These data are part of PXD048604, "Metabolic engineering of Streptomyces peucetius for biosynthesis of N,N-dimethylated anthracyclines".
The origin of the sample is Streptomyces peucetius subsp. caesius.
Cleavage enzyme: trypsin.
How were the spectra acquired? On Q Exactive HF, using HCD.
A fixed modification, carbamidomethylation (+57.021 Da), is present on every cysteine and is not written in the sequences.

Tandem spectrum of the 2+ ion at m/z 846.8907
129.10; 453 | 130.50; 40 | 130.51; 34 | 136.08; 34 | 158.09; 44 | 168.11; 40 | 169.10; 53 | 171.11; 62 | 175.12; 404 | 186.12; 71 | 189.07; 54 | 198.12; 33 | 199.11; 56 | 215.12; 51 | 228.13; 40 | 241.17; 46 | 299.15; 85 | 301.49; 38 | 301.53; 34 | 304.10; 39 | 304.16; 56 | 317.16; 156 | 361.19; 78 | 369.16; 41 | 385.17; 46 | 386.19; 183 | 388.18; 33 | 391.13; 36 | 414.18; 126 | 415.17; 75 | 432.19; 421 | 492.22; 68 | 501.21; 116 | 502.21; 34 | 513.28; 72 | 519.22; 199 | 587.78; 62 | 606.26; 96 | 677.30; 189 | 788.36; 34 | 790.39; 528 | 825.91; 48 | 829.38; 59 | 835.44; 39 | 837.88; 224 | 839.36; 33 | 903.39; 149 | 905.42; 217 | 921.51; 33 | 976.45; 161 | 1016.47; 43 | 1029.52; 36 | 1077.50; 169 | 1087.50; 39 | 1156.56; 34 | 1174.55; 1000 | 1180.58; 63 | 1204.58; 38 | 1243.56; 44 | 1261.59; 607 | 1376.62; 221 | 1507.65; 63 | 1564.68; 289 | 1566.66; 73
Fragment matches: [(158.09, "y1-NH3"), (168.11, "b2-H2O"), (169.10, "b2-NH3"), (171.11, "internal-PT-CO"), (175.12, "y1"), (186.12, "b2"), (189.07, "internal-GM"), (199.11, "internal-PT"), (299.15, "b3-H2O"), (304.10, "internal-GMD"), (304.16, "y2"), (317.16, "b3"), (361.19, "y3"), (385.17, "internal-PTAD"), (391.13, "internal-GMDS"), (414.18, "b4-H2O"), (415.17, "b4-NH3"), (432.19, "b4"), (492.22, "y4"), (501.21, "b5-H2O"), (519.22, "b5"), (587.78, "y11++"), (606.26, "y5"), (677.30, "y6"), (788.36, "b8"), (790.39, "y7"), (837.88, "prec-H2O++"), (903.39, "b9"), (905.42, "y8"), (976.45, "y9"), (1016.47, "b10"), (1077.50, "y10"), (1087.50, "b11"), (1174.55, "y11"), (1261.59, "y12"), (1376.62, "y13"), (1507.65, "y14"), (1564.68, "y15")]
Leading candidate: KGMDSPTADIANMGER
Confidence in the match: very strong
Formula: C67H113N21O26S2 | Precursor mass error: +3.6 ppm | Neutral mass: 1691.767 Da